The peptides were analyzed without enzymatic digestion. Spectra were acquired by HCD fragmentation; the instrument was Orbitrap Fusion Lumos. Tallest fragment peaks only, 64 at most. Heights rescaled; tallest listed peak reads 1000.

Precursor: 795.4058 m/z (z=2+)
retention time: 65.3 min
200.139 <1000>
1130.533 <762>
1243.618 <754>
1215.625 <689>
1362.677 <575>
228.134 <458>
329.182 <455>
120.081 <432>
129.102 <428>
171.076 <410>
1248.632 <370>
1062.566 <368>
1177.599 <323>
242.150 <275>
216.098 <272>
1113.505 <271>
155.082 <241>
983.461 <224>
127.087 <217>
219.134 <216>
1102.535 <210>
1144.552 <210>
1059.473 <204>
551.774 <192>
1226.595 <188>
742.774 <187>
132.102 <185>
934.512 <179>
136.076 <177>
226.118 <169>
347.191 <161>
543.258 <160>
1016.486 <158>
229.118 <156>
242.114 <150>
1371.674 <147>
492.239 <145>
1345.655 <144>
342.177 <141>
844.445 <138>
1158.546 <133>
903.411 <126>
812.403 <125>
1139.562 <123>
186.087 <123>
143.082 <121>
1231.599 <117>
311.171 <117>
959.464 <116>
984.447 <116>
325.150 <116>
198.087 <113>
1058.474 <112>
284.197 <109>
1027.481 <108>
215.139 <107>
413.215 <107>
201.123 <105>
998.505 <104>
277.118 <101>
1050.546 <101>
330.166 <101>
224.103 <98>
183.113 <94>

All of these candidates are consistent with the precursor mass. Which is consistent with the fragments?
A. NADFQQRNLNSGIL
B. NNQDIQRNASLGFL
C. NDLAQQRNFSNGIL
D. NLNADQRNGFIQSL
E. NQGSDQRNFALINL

Answer: D (NLNADQRNGFIQSL).

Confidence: 0.99
Annotated peaks: 120.081 is imm. F | 132.102 is y1 | 186.087 is internal NA | 198.087 is internal QS-H2O | 200.139 is a2 | 201.123 is y2-H2O | 216.098 is internal QS | 219.134 is y2 | 228.134 is b2 | 242.150 is internal IQ | 325.150 is b3-NH3 | 329.182 is y3-H2O | 330.166 is y3-NH3 | 342.177 is b3 | 347.191 is y3 | 413.215 is b4 | 492.239 is b9++ | 812.403 is b7 | 934.512 is y8 | 983.461 is b9 | 1062.566 is y9 | 1102.535 is a10 | 1113.505 is b10-NH3 | 1130.533 is b10 | 1177.599 is y10 | 1215.625 is a11 | 1226.595 is b11-NH3 | 1231.599 is y11-NH3 | 1243.618 is b11 | 1248.632 is y11 | 1345.655 is y12-NH3 | 1362.677 is y12 | 1371.674 is b12